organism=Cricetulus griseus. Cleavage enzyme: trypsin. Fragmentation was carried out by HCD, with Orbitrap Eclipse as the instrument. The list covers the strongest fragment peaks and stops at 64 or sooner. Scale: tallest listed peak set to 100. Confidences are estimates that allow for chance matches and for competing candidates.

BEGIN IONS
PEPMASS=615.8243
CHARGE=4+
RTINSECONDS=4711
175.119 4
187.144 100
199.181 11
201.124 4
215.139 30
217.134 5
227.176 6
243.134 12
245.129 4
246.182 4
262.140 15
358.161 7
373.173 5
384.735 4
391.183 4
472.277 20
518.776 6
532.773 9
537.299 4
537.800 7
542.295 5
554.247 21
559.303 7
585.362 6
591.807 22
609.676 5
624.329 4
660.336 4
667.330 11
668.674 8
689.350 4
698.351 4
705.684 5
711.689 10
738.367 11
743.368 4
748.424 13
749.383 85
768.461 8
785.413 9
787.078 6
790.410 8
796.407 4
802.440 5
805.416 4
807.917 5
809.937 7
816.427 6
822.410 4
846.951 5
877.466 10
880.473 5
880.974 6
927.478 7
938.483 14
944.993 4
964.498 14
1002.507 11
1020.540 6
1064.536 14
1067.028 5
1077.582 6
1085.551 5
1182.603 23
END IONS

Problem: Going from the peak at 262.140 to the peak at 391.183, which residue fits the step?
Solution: The peaks are 129.043 apart, matching glutamate (E) with residue mass 129.043.

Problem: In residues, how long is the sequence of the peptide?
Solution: 21 residues in total.

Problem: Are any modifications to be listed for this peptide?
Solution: No modifications to list.

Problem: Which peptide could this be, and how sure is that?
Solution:
1) TILEDEKQLAHPFSLAIYEDK: 0.99

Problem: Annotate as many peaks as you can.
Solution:
262.140 → y2
391.183 → y3
554.247 → y4
667.330 → y5
738.367 → y6
938.483 → y8
1085.551 → y9
1182.603 → y10
591.807 → y10^2
660.336 → y11^2
816.427 → y14^2
880.473 → y15^2
944.993 → y16^2
1002.507 → y17^2
668.674 → y17^3
1067.028 → y18^2
711.689 → y18^3
749.383 → y19^3
787.078 → y20^3
215.139 → b2
805.416 → b14^2
373.173 → y3-H2O
807.917 → y14-NH3^2
796.407 → b14-H2O^2
187.144 → a2
199.181 → int(IL-CO)
201.124 → int(SL)
217.134 → int(PF-CO)
227.176 → int(IL)
243.134 → int(LE)
245.129 → int(PF)
358.161 → int(LED)
880.974 → y15^2 M+1